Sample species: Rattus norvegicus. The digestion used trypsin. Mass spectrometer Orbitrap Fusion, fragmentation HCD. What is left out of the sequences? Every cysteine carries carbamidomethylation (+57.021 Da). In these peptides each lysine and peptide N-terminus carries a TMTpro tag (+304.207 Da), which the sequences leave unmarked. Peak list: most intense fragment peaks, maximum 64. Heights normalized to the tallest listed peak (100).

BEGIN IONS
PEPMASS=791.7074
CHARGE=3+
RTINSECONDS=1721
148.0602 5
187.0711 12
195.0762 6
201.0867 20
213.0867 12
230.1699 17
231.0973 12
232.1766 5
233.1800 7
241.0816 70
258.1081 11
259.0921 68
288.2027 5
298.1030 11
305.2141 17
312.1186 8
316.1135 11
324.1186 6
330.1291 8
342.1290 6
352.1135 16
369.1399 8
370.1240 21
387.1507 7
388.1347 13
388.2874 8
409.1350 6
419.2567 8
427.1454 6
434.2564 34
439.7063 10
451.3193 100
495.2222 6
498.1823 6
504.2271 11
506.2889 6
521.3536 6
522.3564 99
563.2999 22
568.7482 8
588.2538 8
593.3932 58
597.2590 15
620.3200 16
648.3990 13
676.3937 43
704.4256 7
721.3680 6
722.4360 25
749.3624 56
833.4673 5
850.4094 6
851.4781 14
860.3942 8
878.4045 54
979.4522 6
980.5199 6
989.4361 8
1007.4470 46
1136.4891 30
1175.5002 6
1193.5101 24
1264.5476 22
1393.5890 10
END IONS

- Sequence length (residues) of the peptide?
  16 residues.

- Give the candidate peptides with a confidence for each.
  EEGEEEEGAEEEEAAK
Estimated confidence: 99%

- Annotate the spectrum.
  int. EG = 187.07; int. AE = 201.09; int. EE-CO = 231.10; int. EE-H2O = 241.08; int. EGA = 258.11; int. EE = 259.09; int. EGE-H2O = 298.10; cleaved tag = 305.21; int. AEE-H2O = 312.12; int. EGE = 316.11; int. AEE = 330.13; int. EEE-H2O = 370.12; int. EEGA = 387.15; int. EEE = 388.13; b1 = 434.26; y1 = 451.32; y2 = 522.36; b2 = 563.30; y3 = 593.39; b3 = 620.32; y4-H2O = 704.43; a4 = 721.37; y4 = 722.44; b4 = 749.36; y5-H2O = 833.47; a5 = 850.41; y5 = 851.48; b5-H2O = 860.39; b5 = 878.40; a6 = 979.45; y6 = 980.52; b6-H2O = 989.44; b6 = 1007.45; b7 = 1136.49; b8-H2O = 1175.50; b8 = 1193.51; b9 = 1264.55; b10 = 1393.59

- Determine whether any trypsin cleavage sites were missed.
  It has none.

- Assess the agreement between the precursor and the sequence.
  The theoretical value, m/z 791.7073, yields a relative error of +0.1 ppm.

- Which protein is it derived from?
  Neurofilament light polypeptide (Nefl, P19527), residues 485 to 500.